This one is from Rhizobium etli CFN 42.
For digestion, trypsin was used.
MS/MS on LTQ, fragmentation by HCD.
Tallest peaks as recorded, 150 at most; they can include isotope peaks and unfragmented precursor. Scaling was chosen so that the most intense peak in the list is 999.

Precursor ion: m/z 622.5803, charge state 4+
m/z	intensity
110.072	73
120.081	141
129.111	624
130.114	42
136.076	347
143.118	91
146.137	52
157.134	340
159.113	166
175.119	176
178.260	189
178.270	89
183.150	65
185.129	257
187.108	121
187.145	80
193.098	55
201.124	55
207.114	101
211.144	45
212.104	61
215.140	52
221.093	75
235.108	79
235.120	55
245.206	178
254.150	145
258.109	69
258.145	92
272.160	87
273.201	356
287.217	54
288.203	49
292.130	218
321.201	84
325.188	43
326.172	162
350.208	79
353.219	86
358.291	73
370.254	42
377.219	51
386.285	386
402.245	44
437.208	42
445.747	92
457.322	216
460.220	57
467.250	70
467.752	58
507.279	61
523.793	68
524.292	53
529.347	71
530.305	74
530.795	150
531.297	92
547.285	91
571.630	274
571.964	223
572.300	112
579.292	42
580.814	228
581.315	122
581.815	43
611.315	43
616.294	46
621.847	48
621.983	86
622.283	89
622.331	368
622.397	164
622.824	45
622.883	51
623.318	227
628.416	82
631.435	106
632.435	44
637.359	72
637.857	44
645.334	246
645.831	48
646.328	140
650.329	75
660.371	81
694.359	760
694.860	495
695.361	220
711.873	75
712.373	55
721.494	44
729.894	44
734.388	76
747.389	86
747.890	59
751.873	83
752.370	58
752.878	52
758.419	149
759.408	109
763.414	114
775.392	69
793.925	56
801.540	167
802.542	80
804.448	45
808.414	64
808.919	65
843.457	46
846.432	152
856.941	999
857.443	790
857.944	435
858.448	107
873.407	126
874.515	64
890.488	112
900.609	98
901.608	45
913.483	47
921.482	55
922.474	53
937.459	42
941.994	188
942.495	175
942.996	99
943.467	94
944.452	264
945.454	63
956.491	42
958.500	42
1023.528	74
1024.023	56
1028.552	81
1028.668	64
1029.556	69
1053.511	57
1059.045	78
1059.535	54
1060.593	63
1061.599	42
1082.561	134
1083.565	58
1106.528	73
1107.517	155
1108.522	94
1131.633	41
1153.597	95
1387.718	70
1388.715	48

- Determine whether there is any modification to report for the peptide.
  No, none to report.

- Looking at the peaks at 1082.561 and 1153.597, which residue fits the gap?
  With a residue mass of 71.037, alanine (A) matches the gap of 71.036.

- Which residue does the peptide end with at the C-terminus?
  That is arginine (R).

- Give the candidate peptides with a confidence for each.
  - ALSVAYGLPLDPHAHVADLSVGER (0.99)

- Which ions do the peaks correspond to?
  immonium H = 110.072, immonium Y = 136.076, a2 = 157.134, y1 = 175.119, b2 = 185.129, b3-H2O = 254.150, internal SVA = 258.145, b3 = 272.160, internal AYG = 292.130, internal PLD = 326.172, b4-H2O = 353.219, y5 = 547.285, y16+++ = 571.630, y16+++ iso1 = 571.964, y16+++ iso2 = 572.300, y6 = 660.371, y13++ = 694.359, y13++ iso1 = 694.860, y13++ iso2 = 695.361, y14++ = 751.873, y14++ iso1 = 752.370, y14++ iso2 = 752.878, y7 = 775.392, y15++ = 808.414, y15++ iso1 = 808.919, y8 = 846.432, y16++ = 856.941, y16++ iso1 = 857.443, y16++ iso2 = 857.944, y16++ iso3 = 858.448, y17++ = 913.483, y18++ = 941.994, y18++ iso1 = 942.495, y18++ iso2 = 942.996, y19++ = 1023.528, y19++ iso1 = 1024.023, y20++ = 1059.045, y10 = 1082.561, y10 iso1 = 1083.565, y11 = 1153.597, y13 = 1387.718, y13 iso1 = 1388.715